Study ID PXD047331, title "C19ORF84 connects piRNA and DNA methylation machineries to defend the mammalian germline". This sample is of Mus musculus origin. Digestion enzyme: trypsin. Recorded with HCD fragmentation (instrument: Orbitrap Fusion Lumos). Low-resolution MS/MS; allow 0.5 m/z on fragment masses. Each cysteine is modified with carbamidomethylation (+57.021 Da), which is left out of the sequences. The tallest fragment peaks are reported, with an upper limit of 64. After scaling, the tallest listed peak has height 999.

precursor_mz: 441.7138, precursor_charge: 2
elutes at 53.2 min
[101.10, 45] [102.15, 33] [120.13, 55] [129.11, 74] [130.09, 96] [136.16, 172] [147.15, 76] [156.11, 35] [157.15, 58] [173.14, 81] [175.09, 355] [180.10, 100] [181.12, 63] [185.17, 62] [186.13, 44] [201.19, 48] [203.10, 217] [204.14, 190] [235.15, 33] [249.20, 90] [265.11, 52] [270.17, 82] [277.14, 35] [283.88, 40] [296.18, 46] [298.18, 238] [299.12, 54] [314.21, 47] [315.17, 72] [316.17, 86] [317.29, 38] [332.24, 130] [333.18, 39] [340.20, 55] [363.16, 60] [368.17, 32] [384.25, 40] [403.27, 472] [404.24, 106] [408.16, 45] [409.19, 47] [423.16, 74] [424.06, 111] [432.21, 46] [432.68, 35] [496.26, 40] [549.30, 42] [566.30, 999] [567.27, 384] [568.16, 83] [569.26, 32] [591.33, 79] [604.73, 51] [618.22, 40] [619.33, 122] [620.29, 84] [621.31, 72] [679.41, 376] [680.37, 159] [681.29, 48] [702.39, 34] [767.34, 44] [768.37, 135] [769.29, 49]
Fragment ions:
147.15: y1+
204.14: y2+
317.29: y3+
316.17: b3+
403.27: b4+
566.30: b5+
679.41: b6+
129.11: y1-H2O+
130.09: y1-NH3+
298.18: b3-H2O+
136.16: immonium Y
404.24: b4+ isotope
680.37: b6+ isotope
First choice: EGESYIGK (prob. 0.65); else ISDSEGFK (prob. 0.10); else something else (prob. 0.25)
The fragments do not clearly separate these candidates.
Observed mass: 881.413 Da